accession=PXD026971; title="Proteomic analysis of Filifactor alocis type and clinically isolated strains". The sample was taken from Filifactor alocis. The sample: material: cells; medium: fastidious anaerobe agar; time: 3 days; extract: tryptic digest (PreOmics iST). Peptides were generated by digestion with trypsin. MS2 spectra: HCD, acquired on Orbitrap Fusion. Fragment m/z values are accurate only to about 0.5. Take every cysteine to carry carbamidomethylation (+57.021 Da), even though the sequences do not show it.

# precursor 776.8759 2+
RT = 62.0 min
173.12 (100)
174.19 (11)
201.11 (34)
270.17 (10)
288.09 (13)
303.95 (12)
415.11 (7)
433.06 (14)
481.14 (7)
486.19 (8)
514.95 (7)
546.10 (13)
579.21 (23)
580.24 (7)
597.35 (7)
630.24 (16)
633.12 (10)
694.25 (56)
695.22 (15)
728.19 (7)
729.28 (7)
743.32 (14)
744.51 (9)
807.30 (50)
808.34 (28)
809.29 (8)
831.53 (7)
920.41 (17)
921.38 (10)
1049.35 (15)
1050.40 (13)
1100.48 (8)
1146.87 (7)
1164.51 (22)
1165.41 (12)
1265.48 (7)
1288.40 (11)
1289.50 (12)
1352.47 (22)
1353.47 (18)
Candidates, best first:
1. TVSTDEIIN[+0.9840]GLM[+15.9949]DK | 95%
PTMs: deamidation on N9 and oxidation on M12
Molecular formula: C64H109N15O27S
Monoisotopic mass: 1551.7338 Da
Error: +2.2 ppm
Bonds covered: 8 of 13
Taxon: Filifactor alocis
Order not fixed by the main ion series: T1-V2, G10-K14
Assigned peaks: a2 = 173.12, b2 = 201.11, b3-H2O = 270.17, b3 = 288.09, b5-H2O = 486.19, y5 = 579.21, y5 M+1 = 580.24, b6 = 633.12, y6 = 694.25, y6 M+1 = 695.22, b7-H2O = 728.19, y7 = 807.30, y7 M+1 = 808.34, a8 = 831.53, y8 = 920.41, y8 M+1 = 921.38, y9 = 1049.35, y10 = 1164.51, y10 M+1 = 1165.41, y11 = 1265.48, y12 = 1352.47, y12 M+1 = 1353.47